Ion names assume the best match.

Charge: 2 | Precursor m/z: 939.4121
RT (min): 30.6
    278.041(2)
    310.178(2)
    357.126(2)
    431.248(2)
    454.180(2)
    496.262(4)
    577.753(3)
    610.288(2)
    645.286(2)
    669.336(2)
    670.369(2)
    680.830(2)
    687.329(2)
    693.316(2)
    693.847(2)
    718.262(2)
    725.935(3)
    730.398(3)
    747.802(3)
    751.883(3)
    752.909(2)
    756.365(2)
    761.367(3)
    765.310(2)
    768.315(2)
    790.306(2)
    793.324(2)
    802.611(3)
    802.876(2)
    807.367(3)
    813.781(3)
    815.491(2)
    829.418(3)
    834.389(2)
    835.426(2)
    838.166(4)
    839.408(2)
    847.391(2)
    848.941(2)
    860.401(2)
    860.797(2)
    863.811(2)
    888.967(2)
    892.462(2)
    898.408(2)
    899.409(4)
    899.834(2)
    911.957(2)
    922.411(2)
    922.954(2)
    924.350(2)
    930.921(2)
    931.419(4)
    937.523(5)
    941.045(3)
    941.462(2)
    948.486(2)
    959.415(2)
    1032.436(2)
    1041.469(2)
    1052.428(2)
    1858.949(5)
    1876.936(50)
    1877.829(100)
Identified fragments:
310.178	y2
496.262	y3
1041.469	y8
693.316	y11^2
807.367	y6-H2O
Proposed peptides:
1) ANFC(cam)KTDDTDDVWYK 0.90
Modified residues: carbamidomethylation on C4 | Share of listed intensity explained: 4% | Bond coverage: 4 of 14 | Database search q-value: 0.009 | From protein: Probable methyltransferase PMT2 (At1g26850, B9DFI7) | Location: 374-388 | Taxon: Arabidopsis thaliana | Residues whose order the peaks leave open: A1-C4, K5-D7, D8-V12, Y14-K15

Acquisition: This sample is of Arabidopsis thaliana origin. Sample details: material: seedlings; time: 10 days; extract: anti-GFP immunoprecipitation. Enzyme used for proteolysis: trypsin. How were the spectra acquired? On timsTOF Pro, using CID.